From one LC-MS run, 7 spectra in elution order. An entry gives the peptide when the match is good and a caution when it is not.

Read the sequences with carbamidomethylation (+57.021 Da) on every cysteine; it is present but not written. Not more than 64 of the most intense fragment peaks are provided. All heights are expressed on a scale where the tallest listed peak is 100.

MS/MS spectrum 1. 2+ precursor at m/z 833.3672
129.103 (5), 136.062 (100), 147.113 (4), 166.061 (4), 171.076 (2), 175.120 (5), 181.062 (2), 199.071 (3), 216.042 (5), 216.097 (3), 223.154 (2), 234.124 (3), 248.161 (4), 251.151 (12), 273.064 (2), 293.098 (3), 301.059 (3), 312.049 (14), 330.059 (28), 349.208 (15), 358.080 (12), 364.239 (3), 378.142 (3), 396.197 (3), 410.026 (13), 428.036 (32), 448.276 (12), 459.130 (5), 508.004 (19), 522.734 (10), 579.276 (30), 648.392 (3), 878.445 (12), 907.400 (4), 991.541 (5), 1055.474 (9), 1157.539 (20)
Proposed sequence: ES(+79.97)TGGYIDDTVVTTK
Match confidence: 45%
Other contenders: EST(+79.97)GGYIDDTVVTTK - 25%; ESTGGY(+79.97)IDDTVVTTK - 15%
The doubt is over which residue is modified.
Protein match: Osmotically-inducible protein Y (IE986_25400, A0A927DFJ6)
Matched peaks, assuming the first: {"129.103": "y1-H2O", "147.113": "y1", "199.071": "b2-H3PO4", "248.161": "y2", "349.208": "y3", "448.276": "y4", "648.392": "y6", "878.445": "y8", "991.541": "y9"}

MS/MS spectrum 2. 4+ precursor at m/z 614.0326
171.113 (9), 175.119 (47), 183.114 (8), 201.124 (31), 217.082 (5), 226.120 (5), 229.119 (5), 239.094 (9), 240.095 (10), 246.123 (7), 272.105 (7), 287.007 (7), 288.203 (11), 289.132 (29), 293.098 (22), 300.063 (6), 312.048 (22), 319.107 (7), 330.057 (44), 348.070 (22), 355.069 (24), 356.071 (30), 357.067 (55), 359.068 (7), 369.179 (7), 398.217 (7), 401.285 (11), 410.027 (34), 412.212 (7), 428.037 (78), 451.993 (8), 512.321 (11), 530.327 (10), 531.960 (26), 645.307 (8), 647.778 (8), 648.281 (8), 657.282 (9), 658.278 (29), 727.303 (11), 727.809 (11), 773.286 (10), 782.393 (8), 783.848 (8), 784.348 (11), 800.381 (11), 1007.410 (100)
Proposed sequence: LGSESWQVLSACKPHDCGHER
Match confidence: 90%
Other contenders: none close
PTMs: only the fixed ones | Molecular formula: C102H157N33O34S2 | Share of listed intensity explained: 30%
Matched peaks: {"171.113": "b2", "175.119": "y1", "319.107": "internal-SAC", "369.179": "b4-H2O", "648.281": "y10²⁺", "658.278": "y5", "727.303": "y12²⁺", "727.809": "y12²⁺ 13C", "773.286": "y6", "783.848": "y13²⁺", "784.348": "y13²⁺ 13C", "1007.410": "y8"}

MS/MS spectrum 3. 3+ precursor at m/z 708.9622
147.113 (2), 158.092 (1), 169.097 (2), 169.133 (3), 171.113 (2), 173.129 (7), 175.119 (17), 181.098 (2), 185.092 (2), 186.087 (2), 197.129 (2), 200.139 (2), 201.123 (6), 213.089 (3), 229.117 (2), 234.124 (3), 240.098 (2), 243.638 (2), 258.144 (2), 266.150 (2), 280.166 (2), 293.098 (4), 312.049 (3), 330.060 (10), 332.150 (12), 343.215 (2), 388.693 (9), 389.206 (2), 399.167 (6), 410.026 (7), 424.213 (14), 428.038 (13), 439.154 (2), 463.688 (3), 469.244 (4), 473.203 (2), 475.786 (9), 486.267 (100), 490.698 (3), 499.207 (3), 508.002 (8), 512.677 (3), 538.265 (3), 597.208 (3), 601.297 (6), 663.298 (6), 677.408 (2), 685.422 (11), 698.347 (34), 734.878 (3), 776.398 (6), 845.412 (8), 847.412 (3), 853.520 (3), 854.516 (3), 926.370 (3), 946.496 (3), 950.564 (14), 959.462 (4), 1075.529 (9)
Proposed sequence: TVS(+79.97)HM(+15.99)QDEAANFPDPVDR
Match confidence: 90%
Other contenders: T(+79.97)VSHM(+15.99)QDEAANFPDPVDR - 5%
The doubt is over which residue is modified.
PTMs: phosphorylation on S3 and oxidation on M5 | Molecular formula: C85H130N25O35PS | Share of listed intensity explained: 54%
Matched peaks, assuming the first: {"158.092": "y1-NH3", "169.133": "internal-PV-CO", "173.129": "a2", "175.119": "y1", "185.092": "internal-PD-CO", "186.087": "internal-AN", "197.129": "internal-PV", "201.123": "b2", "213.089": "internal-PD", "243.638": "y4²⁺", "399.167": "b7-H3PO4²⁺", "439.154": "b7-H2O²⁺", "463.688": "b8-H3PO4²⁺", "469.244": "y4-NH3", "486.267": "y4", "499.207": "b9-H3PO4²⁺", "512.677": "b8²⁺", "601.297": "y5", "698.347": "y6", "845.412": "y7", "926.370": "b8-H3PO4", "959.462": "y8"}

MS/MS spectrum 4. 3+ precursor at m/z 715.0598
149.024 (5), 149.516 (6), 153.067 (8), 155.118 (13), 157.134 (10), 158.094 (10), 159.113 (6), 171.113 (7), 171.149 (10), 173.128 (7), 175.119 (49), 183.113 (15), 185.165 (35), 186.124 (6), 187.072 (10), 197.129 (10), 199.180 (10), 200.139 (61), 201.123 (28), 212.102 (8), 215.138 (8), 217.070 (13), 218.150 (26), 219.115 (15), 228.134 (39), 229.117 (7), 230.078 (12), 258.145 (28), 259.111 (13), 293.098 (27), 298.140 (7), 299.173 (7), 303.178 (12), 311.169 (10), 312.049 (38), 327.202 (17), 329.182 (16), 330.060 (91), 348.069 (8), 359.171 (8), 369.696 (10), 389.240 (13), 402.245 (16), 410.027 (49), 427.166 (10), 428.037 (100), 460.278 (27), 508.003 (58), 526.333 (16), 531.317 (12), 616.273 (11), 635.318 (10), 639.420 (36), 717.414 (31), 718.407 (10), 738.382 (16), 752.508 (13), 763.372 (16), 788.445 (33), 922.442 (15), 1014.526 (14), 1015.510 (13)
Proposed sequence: KVQGIILDNADSTASVAAIEK
Match confidence: 90%
Other contenders: none close
PTMs: none | Molecular formula: C92H159N25O33 | Share of listed intensity explained: 17%
Matched peaks: {"258.145": "y2-H2O", "389.240": "y3", "460.278": "y4", "526.333": "b5", "531.317": "y5", "639.420": "b6", "717.414": "y7", "752.508": "b7", "788.445": "y8"}

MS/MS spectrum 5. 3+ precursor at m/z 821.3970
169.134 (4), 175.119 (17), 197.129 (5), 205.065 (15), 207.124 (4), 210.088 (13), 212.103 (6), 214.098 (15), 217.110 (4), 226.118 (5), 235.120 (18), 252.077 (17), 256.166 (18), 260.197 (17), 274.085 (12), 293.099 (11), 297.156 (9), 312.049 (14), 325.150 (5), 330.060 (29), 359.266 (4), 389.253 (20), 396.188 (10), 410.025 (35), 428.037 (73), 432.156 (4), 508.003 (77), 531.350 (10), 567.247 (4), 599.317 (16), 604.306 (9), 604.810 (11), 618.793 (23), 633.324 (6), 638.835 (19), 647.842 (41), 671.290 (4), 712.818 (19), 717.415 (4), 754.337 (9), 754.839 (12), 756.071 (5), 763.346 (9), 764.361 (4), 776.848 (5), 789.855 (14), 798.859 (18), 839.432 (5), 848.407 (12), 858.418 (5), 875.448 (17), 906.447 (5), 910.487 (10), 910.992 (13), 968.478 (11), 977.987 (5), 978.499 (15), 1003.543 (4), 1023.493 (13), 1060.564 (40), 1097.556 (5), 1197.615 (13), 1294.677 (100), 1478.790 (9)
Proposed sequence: M(+15.99)GS(+79.97)TGIGNGIAIPHGKLEEDTLR
Match confidence: 70%
Other contenders: M(+15.99)GST(+79.97)GIGNGIAIPHGKLEEDTLR - 25%
The doubt is over which residue is modified.
Matched peaks, assuming the first: {"175.119": "y1", "205.065": "b2", "274.085": "b3-H3PO4", "389.253": "y3", "432.156": "b5-H3PO4", "599.317": "y10²⁺", "633.324": "y5", "638.835": "y11-H2O²⁺", "647.842": "y11²⁺", "858.418": "y7-NH3", "875.448": "y7", "910.487": "y17²⁺", "910.992": "y17²⁺ 13C", "1003.543": "y8", "1060.564": "y9", "1197.615": "y10", "1294.677": "y11", "1478.790": "y13"}

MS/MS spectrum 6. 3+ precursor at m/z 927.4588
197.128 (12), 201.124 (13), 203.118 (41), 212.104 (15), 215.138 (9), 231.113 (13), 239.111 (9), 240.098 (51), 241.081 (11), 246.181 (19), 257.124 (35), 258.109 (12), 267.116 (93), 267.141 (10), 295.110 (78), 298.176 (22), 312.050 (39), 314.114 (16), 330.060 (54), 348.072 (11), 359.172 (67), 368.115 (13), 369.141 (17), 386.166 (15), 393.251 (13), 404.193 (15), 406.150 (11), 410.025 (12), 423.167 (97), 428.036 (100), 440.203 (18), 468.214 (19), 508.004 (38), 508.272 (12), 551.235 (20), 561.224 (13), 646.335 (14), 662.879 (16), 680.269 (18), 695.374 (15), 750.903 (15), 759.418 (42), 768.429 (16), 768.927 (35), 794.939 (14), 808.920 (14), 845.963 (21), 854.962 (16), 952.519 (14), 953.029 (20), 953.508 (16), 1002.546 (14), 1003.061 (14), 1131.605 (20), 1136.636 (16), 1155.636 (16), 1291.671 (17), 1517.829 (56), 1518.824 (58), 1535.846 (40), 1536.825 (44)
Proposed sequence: M(+15.99)FQQEVTITAPNGLHT(+79.97)RPAAQFVK
Match confidence: 40%
Other contenders: M(+15.99)FQQEVT(+79.97)ITAPNGLHTRPAAQFVK - 30%; M(+15.99)FQQEVTIT(+79.97)APNGLHTRPAAQFVK - 15%
The doubt is over which residue is modified.
Protein match: Phosphocarrier protein HPr (ptsH, P16481)
Matched peaks, assuming the first: {"197.128": "y3²⁺", "231.113": "b2-CH4SO", "246.181": "y2", "267.116": "a2", "295.110": "b2", "359.172": "b3-CH4SO", "386.166": "internal-QQE", "393.251": "y3", "404.193": "internal-FQQ", "423.167": "b3", "551.235": "b4", "680.269": "b5", "759.418": "y14-H3PO4²⁺", "794.939": "y15-H3PO4²⁺", "952.519": "y18-H3PO4²⁺", "953.029": "y18-H3PO4²⁺ 13C", "1136.636": "y10-H3PO4", "1517.829": "y14-H3PO4", "1518.824": "y14-H3PO4 13C"}

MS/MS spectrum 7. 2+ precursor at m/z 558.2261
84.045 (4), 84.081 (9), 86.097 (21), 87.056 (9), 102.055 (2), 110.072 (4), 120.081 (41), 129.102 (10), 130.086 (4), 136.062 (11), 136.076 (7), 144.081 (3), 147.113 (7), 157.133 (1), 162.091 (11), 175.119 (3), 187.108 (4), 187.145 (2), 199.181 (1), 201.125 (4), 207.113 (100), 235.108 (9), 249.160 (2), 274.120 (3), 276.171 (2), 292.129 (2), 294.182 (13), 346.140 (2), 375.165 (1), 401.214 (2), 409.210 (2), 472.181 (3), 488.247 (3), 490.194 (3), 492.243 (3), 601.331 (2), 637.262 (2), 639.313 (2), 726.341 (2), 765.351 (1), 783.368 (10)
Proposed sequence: SFGS(+79.97)FTDFK
Match confidence: 50%
Other contenders: SFGSFT(+79.97)DFK - 50%
The doubt is over which residue is modified.
Protein match: Superoxide dismutase (sodB, A0A331XQB6)
Matched peaks, assuming the first: {"84.081": "K-NH3 immonium", "120.081": "F immonium", "129.102": "y1-H2O", "130.086": "y1-NH3", "147.113": "y1", "207.113": "a2", "235.108": "b2", "274.120": "b3-H2O", "276.171": "y2-H2O", "292.129": "b3", "294.182": "y2", "409.210": "y3", "492.243": "y4-H2O", "639.313": "y5-H2O", "726.341": "y6-H3PO4", "783.368": "y7-H3PO4"}

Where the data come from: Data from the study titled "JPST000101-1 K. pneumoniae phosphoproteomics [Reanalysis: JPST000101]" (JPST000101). Organism of origin: Klebsiella pneumoniae. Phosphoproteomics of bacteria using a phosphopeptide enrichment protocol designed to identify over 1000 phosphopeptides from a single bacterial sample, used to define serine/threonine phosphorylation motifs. Recorded for this sample: extract: phosphopeptide enrichment. The sample was digested using trypsin. MS/MS acquired on TripleTOF 5600.